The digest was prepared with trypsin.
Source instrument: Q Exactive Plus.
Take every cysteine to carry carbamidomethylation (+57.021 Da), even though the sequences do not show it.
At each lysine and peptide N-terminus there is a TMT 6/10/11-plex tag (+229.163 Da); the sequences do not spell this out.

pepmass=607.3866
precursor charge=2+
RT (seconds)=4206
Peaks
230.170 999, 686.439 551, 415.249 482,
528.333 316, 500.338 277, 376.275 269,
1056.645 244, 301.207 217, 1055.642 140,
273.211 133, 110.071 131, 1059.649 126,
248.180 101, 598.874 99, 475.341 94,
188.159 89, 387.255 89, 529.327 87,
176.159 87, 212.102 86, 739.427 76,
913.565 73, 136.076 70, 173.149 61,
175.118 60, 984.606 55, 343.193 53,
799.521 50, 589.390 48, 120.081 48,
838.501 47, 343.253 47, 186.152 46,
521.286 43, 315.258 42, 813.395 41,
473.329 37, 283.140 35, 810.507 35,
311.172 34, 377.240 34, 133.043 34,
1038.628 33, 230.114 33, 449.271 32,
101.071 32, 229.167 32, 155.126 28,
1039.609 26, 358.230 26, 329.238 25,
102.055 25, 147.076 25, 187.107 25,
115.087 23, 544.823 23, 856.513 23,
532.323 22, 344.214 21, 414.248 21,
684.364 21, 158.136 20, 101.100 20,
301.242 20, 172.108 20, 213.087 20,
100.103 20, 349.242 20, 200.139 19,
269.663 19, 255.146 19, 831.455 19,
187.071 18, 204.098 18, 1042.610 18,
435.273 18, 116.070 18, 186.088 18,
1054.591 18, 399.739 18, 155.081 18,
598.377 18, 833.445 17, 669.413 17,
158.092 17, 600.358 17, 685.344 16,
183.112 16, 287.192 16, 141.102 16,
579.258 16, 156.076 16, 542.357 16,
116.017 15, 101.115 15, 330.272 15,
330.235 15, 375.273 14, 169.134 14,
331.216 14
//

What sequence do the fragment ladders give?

From precursor m/z 607.3866 and charge 2+, the neutral mass comes to 1212.759 Da.

Reading the y ions from the C-terminus, with water plus a proton (19.018) as the start:
y1 376.275: +357.257 = K(+229.16)
y2 475.341: +99.066 = V
y3 589.390: +114.049 = N
y4 686.439: +97.049 = P
y5 799.521: +113.082 = L/I
y6 913.565: +114.044 = N
Last y ion to MH+: 300.20 = A with the terminal +229.16

Starting from a proton (1.007), the b series reads from the N-terminus:
b1 301.207: +300.200 = A with the terminal +229.16
b2 415.249: +114.042 = N
b3 528.333: +113.084 = L/I
b5 739.427: +211.094 = a gap, perhaps N + P
b6 838.501: +99.074 = V
(MH+ - H2O) less the final b ion: 357.25 = K(+229.16)

With a calculated mass of 1212.760 Da, ANLPNVK is the matched peptide. The masses do not tell L from I, so that choice is not read from the ladders.

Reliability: 0.99
Matched peaks: cleaved tag (230.17) | y4 (686.44) | b2 (415.25) | b3 (528.33) | a3 (500.34) | y1 (376.28) | b1 (301.21) | a1 (273.21) | precursor-NH3^2 (598.87) | y2 (475.34) | a2 (387.26) | int PN (212.10) | b5 (739.43) | y6 (913.57) | y5 (799.52) | y3 (589.39) | b6 (838.50) | a6 (810.51) | int PNV (311.17) | precursor-H2O^2 (598.38) | y4-NH3 (669.41)